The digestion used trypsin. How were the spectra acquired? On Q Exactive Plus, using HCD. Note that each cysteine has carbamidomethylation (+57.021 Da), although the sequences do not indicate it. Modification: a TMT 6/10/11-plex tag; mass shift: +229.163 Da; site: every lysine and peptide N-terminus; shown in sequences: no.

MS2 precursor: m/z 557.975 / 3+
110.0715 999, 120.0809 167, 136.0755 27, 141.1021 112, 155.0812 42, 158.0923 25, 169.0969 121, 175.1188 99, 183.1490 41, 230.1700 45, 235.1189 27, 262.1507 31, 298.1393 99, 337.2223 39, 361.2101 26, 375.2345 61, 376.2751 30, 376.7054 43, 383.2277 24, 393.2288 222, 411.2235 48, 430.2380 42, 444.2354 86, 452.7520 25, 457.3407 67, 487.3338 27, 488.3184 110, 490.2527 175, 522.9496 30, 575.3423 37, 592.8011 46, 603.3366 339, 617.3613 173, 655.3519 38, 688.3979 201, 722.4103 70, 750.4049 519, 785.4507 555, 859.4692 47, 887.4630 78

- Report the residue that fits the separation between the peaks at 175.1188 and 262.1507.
  Delta = 87.0319; match: serine (S) (residue mass 87.0320).

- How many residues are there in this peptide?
  12 residues in total.

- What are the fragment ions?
  - imm. H, 110.07
- imm. F, 120.08
- internal PA-CO, 141.10
- y1-NH3, 158.09
- internal PA, 169.10
- y1, 175.12
- cleaved tag, 230.17
- internal HP, 235.12
- y2, 262.15
- internal PAE, 298.14
- b1, 361.21
- y3, 375.23
- y7++, 393.23
- internal PAEI, 411.22
- b5++, 444.24
- y8-H2O++, 452.75
- y4, 488.32
- b2, 490.25
- a3, 575.34
- b8++, 592.80
- b3, 603.34
- y5, 617.36
- y6, 688.40
- a4, 722.41
- b4, 750.40
- y7, 785.45
- a5, 859.47
- b5, 887.46

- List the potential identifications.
  MEIFHPAEILSR
Match probability: 0.99
Not ruled out: none

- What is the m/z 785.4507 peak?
  The peak at m/z 785.4507 comes from y7, that is, the last 7 residues (PAEILSR), charge 1+.

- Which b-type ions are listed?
  b1, b2, b3, b4, b5 and b8.

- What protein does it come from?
  Phenylacetate-coenzyme A ligase (E8L03_17220, A0ABX6NKJ6), residues 1 to 12; it is shared, with other genes numbering 1.